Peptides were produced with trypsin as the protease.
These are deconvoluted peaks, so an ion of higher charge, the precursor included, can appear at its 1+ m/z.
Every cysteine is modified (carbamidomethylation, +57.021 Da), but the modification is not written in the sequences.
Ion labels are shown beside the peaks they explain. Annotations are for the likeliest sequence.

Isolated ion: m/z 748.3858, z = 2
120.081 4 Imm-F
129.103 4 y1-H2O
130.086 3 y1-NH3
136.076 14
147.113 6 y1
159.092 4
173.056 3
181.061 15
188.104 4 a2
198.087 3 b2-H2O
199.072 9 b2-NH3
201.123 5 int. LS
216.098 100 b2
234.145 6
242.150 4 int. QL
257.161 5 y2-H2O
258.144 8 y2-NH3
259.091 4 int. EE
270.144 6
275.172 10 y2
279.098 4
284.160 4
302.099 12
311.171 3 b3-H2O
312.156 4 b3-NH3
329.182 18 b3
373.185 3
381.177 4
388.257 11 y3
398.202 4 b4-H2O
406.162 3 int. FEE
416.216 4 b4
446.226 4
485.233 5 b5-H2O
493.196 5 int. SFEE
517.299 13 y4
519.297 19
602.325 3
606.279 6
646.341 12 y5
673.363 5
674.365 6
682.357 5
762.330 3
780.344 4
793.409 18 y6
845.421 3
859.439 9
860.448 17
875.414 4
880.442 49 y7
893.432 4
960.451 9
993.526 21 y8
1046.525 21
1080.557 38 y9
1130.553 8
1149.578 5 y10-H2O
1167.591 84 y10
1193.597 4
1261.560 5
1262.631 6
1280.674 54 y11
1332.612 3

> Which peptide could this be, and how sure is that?
#1 SQLSSLSFEELQK (prob. 99%)